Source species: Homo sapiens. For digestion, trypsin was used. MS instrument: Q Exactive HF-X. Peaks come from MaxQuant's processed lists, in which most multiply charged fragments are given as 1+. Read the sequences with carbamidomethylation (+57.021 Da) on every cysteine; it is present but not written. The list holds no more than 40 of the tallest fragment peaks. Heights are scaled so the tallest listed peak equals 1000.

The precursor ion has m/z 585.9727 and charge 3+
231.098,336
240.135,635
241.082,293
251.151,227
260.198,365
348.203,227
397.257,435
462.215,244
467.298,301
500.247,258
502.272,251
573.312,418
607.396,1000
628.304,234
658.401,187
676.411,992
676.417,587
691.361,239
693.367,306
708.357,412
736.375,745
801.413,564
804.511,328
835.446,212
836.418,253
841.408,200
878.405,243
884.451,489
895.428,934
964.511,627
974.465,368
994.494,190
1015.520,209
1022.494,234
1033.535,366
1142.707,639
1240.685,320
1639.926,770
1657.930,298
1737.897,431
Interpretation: EEEKPLQKS[Phospho]PLHIK
Estimated confidence: 90%
Other candidates: nothing close
Molecular formula: C75H127N20O26P | Mass error: -0.3 ppm | Backbone bonds with an ion: 4 of 13 | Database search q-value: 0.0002 | From protein: Telomere-associated protein RIF1 (RIF1, Q5UIP0) | Protein positions: 1446-1459 | Protein's organism: Homo sapiens | Observed mass: 1754.896 Da | Stretches of unproven order: E1-K4, P5-S9, P10-L11, I13-K14
Peak annotations:
231.098,336 (a2)
240.135,635 (?)
241.082,293 (b2-H2O)
251.151,227 (?)
260.198,365 (y2)
348.203,227 (int PLH)
397.257,435 (y3)
462.215,244 (?)
467.298,301 (int KPLQ)
500.247,258 (?)
502.272,251 (?)
573.312,418 (?)
607.396,1000 (y5)
628.304,234 (?)
658.401,187 (?)
676.411,992 (?)
676.417,587 (y6-H3PO4)
691.361,239 (?)
693.367,306 (?)
708.357,412 (b6-H2O)
736.375,745 (?)
801.413,564 (?)
804.511,328 (y7-H3PO4)
835.446,212 (?)
836.418,253 (b7-H2O)
841.408,200 (?)
878.405,243 (?)
884.451,489 (?)
895.428,934 (?)
964.511,627 (b8-H2O)
974.465,368 (?)
994.494,190 (?)
1015.520,209 (?)
1022.494,234 (?)
1033.535,366 (?)
1142.707,639 (y10-H3PO4)
1240.685,320 (y10)
1639.926,770 (?)
1657.930,298 (?)
1737.897,431 (?)